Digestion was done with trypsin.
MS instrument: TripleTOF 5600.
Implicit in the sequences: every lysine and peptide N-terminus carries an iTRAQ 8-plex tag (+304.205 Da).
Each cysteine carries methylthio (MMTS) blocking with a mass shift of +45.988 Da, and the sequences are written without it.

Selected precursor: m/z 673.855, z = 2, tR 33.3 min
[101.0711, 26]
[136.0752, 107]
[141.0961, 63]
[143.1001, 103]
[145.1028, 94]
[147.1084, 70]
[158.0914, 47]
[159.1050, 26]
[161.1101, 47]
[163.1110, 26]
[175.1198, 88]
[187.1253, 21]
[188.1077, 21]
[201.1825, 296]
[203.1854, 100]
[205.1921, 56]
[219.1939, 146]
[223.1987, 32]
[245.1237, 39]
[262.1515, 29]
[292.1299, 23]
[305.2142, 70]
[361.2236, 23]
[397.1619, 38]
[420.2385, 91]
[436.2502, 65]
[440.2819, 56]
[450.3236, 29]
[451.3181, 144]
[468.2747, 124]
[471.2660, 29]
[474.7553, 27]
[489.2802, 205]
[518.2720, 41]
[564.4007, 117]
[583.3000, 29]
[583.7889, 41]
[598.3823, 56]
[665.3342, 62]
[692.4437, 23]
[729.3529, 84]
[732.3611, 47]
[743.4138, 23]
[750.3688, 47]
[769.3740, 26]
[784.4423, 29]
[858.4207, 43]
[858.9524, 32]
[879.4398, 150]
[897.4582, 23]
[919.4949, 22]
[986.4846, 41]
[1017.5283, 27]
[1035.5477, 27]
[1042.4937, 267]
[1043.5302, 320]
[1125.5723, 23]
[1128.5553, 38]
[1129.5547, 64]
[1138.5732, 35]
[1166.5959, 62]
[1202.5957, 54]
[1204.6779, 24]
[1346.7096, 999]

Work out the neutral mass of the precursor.
Computed: 1345.695 Da. Method: (m/z − 1.00728) × 2.

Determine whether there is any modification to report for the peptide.
None to report.

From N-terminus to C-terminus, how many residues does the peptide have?
It has 8 residues.

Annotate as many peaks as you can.
101.0711 → imm Q
136.0752 → imm Y
158.0914 → y1-17
175.1198 → y1
245.1237 → y2-17
262.1515 → y2
305.2142 → intact tag
361.2236 → y3
440.2819 → a1
468.2747 → b1
471.2660 → y4-18
489.2802 → y4
665.3342 → precursor-17(2+)
732.3611 → y6
743.4138 → b3
858.4207 → b4
879.4398 → y7
986.4846 → b5
1346.7096 → precursor

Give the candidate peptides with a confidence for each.
YFQDQVSR [0.99]

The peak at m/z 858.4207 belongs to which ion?
m/z 858.4207 is b4: the first 4 residues (YFQD), charge 1+.

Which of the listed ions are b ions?
b1, b3, b4 and b5.